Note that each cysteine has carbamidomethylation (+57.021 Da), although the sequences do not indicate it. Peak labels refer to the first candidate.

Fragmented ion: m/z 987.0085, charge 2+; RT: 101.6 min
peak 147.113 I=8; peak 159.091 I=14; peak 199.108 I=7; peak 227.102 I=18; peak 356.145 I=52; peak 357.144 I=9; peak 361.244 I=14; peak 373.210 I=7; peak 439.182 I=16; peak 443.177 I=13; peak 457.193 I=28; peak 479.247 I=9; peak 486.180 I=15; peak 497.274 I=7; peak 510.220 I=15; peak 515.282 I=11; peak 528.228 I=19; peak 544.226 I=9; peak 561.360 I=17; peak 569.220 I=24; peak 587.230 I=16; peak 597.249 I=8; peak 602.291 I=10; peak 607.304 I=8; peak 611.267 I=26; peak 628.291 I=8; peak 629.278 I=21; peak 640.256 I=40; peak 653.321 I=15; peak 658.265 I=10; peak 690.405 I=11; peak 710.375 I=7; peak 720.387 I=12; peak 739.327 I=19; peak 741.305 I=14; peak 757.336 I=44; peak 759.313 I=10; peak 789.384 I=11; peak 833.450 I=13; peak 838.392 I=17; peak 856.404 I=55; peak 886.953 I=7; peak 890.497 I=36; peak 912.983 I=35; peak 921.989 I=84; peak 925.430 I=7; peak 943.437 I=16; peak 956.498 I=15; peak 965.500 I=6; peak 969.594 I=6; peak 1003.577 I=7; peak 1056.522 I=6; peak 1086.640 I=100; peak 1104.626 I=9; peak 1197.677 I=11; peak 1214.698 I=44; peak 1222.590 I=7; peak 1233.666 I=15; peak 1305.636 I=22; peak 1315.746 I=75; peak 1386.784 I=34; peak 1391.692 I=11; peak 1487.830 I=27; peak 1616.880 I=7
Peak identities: {"y1 +K": 147.113, "y3 +TL": 361.244, "y5 +SL": 561.360, "y6 +E": 690.405, "y10": 1086.640, "y11 +Q": 1214.698, "y12 +T": 1315.746, "y13 +A": 1386.784, "y14 +T": 1487.830, "y15 +E": 1616.880, "y17(2+) +PE": 921.989, "b3 +(+43.01)-SPE": 357.144, "b4 +E": 486.180, "b5 +T": 587.230, "b6 +A": 658.265, "b7 +T": 759.313, "y11-NH3": 1197.677, "y17-H2O(2+)": 912.983, "b5-H2O": 569.220, "b6-H2O": 640.256, "b7-H2O": 741.305, "internal PE-CO": 199.108, "internal PE": 227.102, "internal PEE": 356.145, "internal PEET": 457.193, "internal PEETA": 528.228, "internal PEETAT": 629.278}
Rank 1: (+43.01)-SPEETATQVPSLESLTLK
Certainty: 99%
Competing matches: none in contention
Mods: carbamylation on the N-terminus; Monoisotopic mass: 1972.0001 Da; Mass error: +1.2 ppm; Explained intensity: 59%; Bond coverage: 11 of 17; Protein's organism: Homo sapiens; Neutral mass: 1972.002 Da; Residues the ladder does not order: P2-E3, V9-L12, S14-L15, T16-L17

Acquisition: Material from Homo sapiens was analysed. Proteins were subjected to digestion with trypsin. The peptide ions were fragmented by HCD.